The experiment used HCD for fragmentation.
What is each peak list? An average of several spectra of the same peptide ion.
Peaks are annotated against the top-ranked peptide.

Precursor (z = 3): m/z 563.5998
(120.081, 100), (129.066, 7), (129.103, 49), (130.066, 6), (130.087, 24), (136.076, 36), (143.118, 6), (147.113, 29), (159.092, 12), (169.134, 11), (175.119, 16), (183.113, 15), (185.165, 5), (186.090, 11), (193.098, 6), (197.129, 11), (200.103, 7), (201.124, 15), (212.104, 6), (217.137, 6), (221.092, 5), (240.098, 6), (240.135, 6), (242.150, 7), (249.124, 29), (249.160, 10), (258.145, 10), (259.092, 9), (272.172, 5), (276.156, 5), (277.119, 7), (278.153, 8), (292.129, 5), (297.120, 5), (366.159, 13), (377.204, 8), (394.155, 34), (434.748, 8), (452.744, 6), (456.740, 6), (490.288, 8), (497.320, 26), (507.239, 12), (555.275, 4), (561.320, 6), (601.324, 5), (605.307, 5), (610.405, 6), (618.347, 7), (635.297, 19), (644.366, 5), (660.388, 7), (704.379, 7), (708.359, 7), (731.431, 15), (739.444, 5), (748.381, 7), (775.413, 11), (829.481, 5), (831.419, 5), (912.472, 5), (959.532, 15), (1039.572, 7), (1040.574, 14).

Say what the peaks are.
120.081 -> immonium F; 129.103 -> y1-H2O; 130.087 -> y1-NH3; 147.113 -> y1; 159.092 -> immonium W; 249.124 -> a2; 277.119 -> b2; 278.153 -> y2; 456.740 -> y8++; 605.307 -> y5; 704.379 -> y6; 775.413 -> y7; 912.472 -> y8

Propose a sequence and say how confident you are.
FEQADWHAVQQAMK
How sure: very strong, 99%

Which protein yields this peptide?
Isocitrate dehydrogenase kinase/phosphatase (aceK, P11071), residues 35 to 48.

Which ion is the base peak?
m/z 120.081 represents immonium F, namely the immonium ion of phenylalanine.

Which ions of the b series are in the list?
b2.